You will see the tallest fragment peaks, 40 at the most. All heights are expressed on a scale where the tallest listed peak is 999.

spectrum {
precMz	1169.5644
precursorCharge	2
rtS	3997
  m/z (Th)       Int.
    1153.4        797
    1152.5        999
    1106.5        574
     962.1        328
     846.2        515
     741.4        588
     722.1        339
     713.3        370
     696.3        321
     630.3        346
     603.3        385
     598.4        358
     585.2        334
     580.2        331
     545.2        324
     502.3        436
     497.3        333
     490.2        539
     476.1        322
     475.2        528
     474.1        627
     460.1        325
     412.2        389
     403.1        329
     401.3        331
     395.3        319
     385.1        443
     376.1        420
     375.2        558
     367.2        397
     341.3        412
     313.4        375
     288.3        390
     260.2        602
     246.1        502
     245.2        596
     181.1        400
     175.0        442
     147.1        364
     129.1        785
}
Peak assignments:
260.2 y2
741.4 b7
375.2 y3
490.2 y4
341.3 b3
603.3 y5
147.1 y1
ID: KVLESAIANAEHNDGADIDDLQ
How sure: 90%
Formula: C97H156N28O39
Calculated mass: 2337.1084 Da
Error: +2.5 ppm
Bonds covered: 7 of 21
Observed mass: 2337.114 Da
Order not shown by the fragments: K1-L3, E4-I7, A8-D17

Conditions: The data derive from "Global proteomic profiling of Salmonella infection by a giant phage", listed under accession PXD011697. Organism of origin: Salmonella phage SPN3US. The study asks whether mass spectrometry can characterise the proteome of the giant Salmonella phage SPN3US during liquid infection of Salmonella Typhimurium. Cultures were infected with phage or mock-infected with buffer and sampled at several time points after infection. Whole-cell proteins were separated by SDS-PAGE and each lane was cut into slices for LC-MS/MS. Sample conditions: material: cells; medium: M9CA medium with glucose. Protease used: trypsin. Measurements were performed with Orbitrap Fusion Lumos as the instrument. MS2 resolution: low (0.5 m/z tolerance).